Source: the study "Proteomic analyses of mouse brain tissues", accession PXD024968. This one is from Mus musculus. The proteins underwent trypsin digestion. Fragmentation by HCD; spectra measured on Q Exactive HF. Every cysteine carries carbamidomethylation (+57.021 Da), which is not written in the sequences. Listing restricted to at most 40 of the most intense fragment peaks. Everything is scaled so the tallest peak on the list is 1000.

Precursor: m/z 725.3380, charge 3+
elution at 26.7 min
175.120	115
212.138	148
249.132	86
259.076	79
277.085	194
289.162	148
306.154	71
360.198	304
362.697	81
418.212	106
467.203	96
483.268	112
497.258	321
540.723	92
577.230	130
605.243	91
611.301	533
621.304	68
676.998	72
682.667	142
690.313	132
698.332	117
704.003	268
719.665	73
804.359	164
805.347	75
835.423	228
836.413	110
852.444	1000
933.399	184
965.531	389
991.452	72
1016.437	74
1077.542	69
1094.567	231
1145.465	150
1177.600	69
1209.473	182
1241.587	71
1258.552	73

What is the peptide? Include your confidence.
KM(ox)EGDLNEM(ox)EIQLNHANR
Confidence: 99%

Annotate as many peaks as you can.
175.120: y1+, 289.162: y2+, 360.198: y3+, 497.258: y4+, 249.132: y4++, 611.301: y5+, 306.154: y5++, 362.697: y6++, 852.444: y7+, 965.531: y8+, 483.268: y8++, 1094.567: y9+, 621.304: y10++, 577.230: b5+, 690.313: b6+, 804.359: b7+, 933.399: b8+, 467.203: b8++, 540.723: b9++, 1209.473: b10+, 605.243: b10++, 835.423: y7-NH3+, 418.212: y7-NH3++, 1077.542: y9-NH3+, 1177.600: y10-CH4SO+, 212.138: b2-CH4SO+, 1016.437: b9-CH4SO+, 991.452: b17-H2O++, 704.003: precursor-CH4SO+++, 719.665: precursor-NH3+++, 259.076: int. M(ox)E-H2O, 277.085: int. M(ox)E